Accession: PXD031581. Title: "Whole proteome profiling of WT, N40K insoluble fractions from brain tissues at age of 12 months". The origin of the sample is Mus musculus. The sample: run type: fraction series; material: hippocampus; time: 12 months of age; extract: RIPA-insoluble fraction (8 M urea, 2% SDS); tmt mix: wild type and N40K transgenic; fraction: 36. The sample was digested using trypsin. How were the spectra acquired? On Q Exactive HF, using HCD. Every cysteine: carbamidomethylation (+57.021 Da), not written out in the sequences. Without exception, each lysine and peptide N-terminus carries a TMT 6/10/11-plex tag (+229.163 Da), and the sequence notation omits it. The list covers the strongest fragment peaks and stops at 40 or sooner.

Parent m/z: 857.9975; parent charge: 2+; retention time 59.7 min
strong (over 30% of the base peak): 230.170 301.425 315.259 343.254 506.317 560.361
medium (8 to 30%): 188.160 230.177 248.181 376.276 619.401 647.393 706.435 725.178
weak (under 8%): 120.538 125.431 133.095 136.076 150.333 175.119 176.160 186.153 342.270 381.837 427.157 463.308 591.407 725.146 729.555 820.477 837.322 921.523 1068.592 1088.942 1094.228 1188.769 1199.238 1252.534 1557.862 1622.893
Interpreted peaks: Imm-Y at 136.076, whole tag at 230.170, a1 at 315.259, b1 at 343.254, y1 at 376.276, y2 at 463.308, b2 at 506.317, y3 at 560.361, a3 at 591.407, b3 at 619.401, y4 at 647.393, b4 at 706.435, b5 at 820.477, b6 at 921.523, b7 at 1068.592
Plausible peptides:
1. IYISNTFSPSK, probability 0.99
Molecular formula: C74[13C]8H129N15[15N]2O22 | Mass error: +5.7 ppm | Share of listed intensity explained: 70% | Bond coverage: 10 of 10 | Protein: SWI/SNF-related matrix-associated actin-dependent regulator of chromatin subfamily D member 2 (Smarcd2, Q99JR8) | Residues: 196-206 | Species: Mus musculus | Observed mass: 1713.980 Da